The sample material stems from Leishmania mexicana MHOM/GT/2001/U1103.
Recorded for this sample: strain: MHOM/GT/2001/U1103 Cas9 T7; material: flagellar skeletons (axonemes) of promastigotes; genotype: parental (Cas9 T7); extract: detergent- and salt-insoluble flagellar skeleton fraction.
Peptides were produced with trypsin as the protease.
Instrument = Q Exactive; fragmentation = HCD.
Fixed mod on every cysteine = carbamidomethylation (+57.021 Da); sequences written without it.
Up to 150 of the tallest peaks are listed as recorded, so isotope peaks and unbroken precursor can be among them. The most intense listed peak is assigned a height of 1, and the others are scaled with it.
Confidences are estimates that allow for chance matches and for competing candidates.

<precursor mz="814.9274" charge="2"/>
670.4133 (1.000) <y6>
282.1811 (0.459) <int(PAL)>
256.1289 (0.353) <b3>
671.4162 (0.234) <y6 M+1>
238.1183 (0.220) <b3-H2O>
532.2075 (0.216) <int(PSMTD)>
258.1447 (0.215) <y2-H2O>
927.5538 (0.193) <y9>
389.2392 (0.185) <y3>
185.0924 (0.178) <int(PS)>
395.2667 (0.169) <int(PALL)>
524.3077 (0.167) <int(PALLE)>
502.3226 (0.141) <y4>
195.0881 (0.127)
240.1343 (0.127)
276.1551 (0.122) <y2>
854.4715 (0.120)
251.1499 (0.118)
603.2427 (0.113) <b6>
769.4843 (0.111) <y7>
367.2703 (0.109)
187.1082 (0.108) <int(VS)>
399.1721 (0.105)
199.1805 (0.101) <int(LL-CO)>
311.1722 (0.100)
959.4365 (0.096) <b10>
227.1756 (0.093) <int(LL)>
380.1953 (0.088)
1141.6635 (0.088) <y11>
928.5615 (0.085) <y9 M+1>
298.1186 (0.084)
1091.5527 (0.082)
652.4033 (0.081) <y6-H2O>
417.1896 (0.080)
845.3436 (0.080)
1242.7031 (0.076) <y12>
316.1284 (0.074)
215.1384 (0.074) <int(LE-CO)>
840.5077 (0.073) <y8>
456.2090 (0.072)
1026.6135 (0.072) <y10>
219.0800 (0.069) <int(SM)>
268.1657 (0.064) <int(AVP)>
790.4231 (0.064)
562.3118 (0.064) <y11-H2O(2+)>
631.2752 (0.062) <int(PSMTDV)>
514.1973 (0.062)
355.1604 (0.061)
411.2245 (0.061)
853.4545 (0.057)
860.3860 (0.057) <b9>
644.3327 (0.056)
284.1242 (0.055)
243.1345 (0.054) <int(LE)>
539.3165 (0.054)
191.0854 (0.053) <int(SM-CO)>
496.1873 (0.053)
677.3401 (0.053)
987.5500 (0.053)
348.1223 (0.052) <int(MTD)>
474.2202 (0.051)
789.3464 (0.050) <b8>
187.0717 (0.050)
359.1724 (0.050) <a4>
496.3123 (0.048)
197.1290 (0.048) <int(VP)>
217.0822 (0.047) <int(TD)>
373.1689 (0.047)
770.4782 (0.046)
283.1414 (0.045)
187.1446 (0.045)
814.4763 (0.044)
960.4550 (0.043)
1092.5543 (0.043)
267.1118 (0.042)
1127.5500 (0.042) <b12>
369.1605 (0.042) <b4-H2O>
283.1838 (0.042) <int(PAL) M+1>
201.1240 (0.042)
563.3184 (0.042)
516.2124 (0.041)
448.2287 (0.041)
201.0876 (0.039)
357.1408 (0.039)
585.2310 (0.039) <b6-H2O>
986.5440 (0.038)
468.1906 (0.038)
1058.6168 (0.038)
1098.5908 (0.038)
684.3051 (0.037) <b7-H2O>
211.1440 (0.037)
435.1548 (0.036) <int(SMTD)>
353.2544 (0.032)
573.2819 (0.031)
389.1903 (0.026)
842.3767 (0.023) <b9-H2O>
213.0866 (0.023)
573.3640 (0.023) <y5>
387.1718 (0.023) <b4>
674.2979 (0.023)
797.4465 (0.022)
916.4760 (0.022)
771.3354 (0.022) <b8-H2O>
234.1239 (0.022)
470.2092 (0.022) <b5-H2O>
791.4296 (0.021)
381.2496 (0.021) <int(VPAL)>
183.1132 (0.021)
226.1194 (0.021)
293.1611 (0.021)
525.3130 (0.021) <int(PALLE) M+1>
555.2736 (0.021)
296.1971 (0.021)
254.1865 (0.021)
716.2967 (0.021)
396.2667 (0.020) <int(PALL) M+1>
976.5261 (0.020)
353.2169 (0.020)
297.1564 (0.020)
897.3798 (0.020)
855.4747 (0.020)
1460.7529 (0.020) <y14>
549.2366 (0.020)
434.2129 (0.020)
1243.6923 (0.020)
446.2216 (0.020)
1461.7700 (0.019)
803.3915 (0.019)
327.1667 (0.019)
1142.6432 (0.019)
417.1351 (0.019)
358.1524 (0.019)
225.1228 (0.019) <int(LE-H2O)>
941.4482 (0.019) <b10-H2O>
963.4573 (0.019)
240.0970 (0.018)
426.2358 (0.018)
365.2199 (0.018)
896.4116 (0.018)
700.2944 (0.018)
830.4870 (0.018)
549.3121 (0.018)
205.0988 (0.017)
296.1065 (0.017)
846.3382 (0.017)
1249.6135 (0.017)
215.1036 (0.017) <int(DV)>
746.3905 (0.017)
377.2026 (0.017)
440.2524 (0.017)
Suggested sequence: APSMTDVSAVPALLEK, probable
Mods: none | Chemical formula: C71H121N17O24S | Error: -5.4 ppm | Cleavages seen: 13 of 15 | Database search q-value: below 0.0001 | Species: Leishmania mexicana | Precursor neutral mass: 1627.840 Da